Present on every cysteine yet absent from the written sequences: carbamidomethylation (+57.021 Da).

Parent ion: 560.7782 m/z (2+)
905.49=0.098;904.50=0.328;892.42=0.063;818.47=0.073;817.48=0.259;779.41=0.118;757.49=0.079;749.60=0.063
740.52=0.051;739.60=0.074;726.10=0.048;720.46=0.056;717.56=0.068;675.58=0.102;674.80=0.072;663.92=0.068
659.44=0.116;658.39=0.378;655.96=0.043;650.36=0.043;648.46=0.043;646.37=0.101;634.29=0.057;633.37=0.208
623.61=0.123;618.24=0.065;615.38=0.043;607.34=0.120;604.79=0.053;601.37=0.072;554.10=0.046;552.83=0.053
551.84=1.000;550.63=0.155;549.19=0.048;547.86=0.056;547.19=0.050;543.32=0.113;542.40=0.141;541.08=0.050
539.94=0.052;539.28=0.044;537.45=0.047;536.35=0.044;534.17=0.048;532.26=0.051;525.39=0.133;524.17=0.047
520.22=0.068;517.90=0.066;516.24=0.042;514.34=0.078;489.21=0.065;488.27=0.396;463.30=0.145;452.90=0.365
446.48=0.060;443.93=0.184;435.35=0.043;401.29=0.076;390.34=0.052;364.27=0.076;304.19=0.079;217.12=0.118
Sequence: SESPLPEFSK (0.98)
Modifications: none
Cleavages seen: 4 of 9
Measured neutral mass: 1119.542 Da
Order not shown by the fragments: S1-E2, P6-K10
Peaks accounted for: 217.12 is b2, 304.19 is b3, 364.27 is y3-NH3, 401.29 is b4, 443.93 is y8-H2O++, 452.90 is y8++, 514.34 is b5, 551.84 is prec-H2O++, 607.34 is y5, 720.46 is y6, 817.48 is y7, 818.47 is y7 iso1, 904.50 is y8, 905.49 is y8 iso1

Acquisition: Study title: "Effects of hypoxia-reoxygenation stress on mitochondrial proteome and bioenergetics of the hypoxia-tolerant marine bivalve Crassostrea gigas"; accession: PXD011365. The specimen is from Magallana gigas. Sample conditions: material: gill mitochondria; extract: phosphoprotein-enriched mitochondrial proteins. The proteins were cleaved with trypsin. Fragment tolerance: 0.5 m/z.